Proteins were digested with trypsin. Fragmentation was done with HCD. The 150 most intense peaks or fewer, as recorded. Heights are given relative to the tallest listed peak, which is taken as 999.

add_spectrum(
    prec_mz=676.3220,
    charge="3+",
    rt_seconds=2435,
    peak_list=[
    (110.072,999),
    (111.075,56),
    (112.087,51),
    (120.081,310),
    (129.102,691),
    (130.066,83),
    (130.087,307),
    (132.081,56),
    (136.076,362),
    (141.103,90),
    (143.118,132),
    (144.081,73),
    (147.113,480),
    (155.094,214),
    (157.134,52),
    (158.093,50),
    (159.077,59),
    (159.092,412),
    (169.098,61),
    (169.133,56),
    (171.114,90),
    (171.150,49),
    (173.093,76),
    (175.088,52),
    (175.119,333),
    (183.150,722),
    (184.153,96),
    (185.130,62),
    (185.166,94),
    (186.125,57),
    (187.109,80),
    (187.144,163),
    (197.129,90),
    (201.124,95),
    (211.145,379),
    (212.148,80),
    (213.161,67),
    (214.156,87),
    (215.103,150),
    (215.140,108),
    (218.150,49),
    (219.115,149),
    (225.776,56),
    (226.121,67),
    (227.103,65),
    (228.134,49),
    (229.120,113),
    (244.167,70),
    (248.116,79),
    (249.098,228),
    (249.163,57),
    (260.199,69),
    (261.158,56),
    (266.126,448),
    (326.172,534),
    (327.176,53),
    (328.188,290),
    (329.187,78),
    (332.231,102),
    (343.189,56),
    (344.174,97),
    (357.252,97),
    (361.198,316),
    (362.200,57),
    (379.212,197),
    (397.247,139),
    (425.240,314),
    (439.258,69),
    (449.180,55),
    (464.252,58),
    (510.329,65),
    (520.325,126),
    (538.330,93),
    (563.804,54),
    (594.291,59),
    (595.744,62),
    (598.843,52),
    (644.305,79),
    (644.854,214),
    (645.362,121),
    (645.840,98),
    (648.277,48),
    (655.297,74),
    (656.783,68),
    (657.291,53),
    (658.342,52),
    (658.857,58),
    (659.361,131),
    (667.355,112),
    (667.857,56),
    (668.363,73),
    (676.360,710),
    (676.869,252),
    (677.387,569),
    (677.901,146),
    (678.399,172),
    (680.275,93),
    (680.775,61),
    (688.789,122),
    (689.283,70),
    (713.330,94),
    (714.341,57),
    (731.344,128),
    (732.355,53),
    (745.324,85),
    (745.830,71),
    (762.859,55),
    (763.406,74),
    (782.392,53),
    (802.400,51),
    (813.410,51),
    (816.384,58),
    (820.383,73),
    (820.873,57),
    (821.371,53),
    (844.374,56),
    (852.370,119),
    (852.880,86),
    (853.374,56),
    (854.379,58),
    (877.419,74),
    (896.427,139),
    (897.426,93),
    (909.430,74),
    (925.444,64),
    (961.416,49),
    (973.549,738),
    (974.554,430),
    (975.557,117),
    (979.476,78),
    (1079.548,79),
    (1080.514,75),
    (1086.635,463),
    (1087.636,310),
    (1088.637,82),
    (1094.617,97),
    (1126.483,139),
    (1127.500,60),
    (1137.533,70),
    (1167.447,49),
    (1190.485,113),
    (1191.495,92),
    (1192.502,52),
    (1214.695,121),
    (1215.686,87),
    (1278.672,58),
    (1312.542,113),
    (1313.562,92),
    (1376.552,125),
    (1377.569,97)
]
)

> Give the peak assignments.
110.072 imm. H, 111.075 imm. H isotope, 129.102 y1-H2O, 130.087 y1-NH3, 147.113 y1, 159.092 imm. W, 183.150 a2, 184.153 a2 isotope, 211.145 b2, 212.148 b2 isotope, 326.172 int(PLD), 327.176 int(PLD) isotope, 328.188 int(LDV), 332.231 y3, 425.240 int(PLDV), 439.258 b4, 510.329 a5, 538.330 b5, 594.291 y5, 595.744 y10++, 656.783 y11-CH4SO++, 667.355 y6-CH4SO, 668.363 y6-CH4SO isotope, 680.275 y11-NH3++, 680.775 y11-NH3++ isotope, 688.789 y11++, 713.330 y6-H2O, 731.344 y6, 745.324 y12++, 745.830 y12++ isotope, 852.370 y14++, 852.880 y14++ isotope, 853.374 y14++ 2nd isotope, 961.416 y8, 1126.483 y10-CH4SO, 1190.485 y10, 1191.495 y10 isotope, 1192.502 y10 2nd isotope, 1376.552 y11

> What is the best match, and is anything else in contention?
* IPLDVIWNDDDHM[+15.9949]DGKK, 99%
Likely co-fragmented peptide: HQLPIQDFVVR [z=2] - 175.119 y1, 266.126 b2, 379.212 b3, 520.325 y4, 973.549 y8, 1086.635 y9, 1214.695 y10